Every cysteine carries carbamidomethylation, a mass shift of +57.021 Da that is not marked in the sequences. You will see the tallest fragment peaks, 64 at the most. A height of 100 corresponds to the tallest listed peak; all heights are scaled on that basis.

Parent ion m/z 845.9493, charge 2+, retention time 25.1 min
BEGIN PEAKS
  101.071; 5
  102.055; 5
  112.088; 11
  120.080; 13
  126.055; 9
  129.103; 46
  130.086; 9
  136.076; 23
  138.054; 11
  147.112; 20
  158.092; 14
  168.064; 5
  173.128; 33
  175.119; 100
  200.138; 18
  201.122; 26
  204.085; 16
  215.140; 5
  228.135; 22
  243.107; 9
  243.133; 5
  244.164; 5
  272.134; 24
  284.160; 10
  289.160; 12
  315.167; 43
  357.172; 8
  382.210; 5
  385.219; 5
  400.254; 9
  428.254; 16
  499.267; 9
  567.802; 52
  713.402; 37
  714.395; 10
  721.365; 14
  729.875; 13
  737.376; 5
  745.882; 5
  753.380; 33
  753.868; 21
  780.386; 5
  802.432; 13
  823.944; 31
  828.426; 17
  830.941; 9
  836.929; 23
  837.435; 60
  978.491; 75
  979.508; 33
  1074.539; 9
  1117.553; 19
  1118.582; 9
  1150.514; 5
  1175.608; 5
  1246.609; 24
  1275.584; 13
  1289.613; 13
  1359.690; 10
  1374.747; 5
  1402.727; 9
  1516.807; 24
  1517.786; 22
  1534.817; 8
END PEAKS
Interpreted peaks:
175.119 y1
289.160 y2
780.386 y6
978.491 y8
567.802 y9^2+
745.882 y12^2+
802.432 y13^2+
201.122 b2
315.167 b3
428.254 b4
713.402 b6
1074.539 b9
1175.608 b10
1402.727 b12
158.092 y1-17
272.134 y2-17
385.219 y3-17
499.267 y4-17
1117.553 y9-17
1246.609 y10-17
1359.690 y11-17
737.376 y12-17^2+
173.128 a2
400.254 a4
836.929 parent-18^2+
837.435 parent-17^2+
200.138 internal-LN-28
215.140 internal-IE-28
228.135 internal-LN
243.133 internal-IE
357.172 internal-NIE
102.055 imm E
112.088 imm R-17
136.076 imm Y
Call: SLNIERPTYTNLNR - 99%
Modifications: none
Molecular formula: C72H119N23O24
Calculated monoisotopic mass: 1689.8798 Da
Observed mass: 1689.884 Da
Order not shown by the fragments: P7-T8, N11-L12

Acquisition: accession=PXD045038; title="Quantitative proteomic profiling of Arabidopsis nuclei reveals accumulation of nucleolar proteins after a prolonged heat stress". Sample organism: Arabidopsis thaliana. The study asks how heat stress changes the nuclear proteome of Arabidopsis seedlings. Nuclei were isolated from 15-day-old Col-0 seedlings at 22 °C, after 37 °C for 4 h or 24 h, and after 24 h recovery at 22 °C, with three biological replicates each, and analysed by label-free quantification. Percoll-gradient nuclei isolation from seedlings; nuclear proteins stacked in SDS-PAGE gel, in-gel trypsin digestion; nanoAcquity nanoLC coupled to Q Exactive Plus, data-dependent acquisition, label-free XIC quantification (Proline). Experimental condition: strain: Col-0; material: seedling nuclei; time: 15-day-old seedlings; medium: MS medium with 1% sucrose; extract: nuclear protein extract. Protein cleavage by trypsin. Spectrometer: Q Exactive Plus.